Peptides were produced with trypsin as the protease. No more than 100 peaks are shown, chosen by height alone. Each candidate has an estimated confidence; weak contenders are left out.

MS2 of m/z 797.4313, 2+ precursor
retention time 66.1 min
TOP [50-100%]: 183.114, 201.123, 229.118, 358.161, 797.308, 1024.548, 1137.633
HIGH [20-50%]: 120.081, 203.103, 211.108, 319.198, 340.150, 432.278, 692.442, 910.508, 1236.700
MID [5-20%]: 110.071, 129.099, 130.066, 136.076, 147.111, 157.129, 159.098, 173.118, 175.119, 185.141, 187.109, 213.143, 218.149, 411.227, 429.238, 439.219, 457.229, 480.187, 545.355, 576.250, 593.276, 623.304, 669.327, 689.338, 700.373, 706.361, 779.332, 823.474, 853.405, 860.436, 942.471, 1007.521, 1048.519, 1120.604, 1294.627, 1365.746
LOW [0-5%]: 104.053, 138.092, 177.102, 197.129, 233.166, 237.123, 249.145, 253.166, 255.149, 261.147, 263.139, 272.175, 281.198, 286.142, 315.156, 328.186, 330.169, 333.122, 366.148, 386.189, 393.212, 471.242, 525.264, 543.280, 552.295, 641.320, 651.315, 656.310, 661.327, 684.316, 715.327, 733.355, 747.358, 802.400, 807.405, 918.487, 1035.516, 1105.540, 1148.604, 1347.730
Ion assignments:
147.111	y1
218.149	y2
319.198	y3
432.278	y4
823.474	y7
910.508	y8
1024.548	y9
1137.633	y10
1236.700	y11
1365.746	y12
229.118	b2
358.161	b3
457.229	b4
1007.521	y9-NH3
1120.604	y10-NH3
1347.730	y12-H2O
211.108	b2-H2O
340.150	b3-H2O
439.219	b4-H2O
201.123	a2
330.169	a3
429.238	a4
328.186	internal VEV
333.122	internal NSM
366.148	internal SMF
480.187	internal NSMF
104.053	M immonium
120.081	F immonium
Shortlist:
1. EVEVINSMFLLTAK (99%)
Modifications: none
Formula: C72H120N16O22S
Matched intensity: 60%
Bond coverage: 10 of 13
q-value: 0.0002
Order not fixed by the main ion series: E1-V2, M8-L10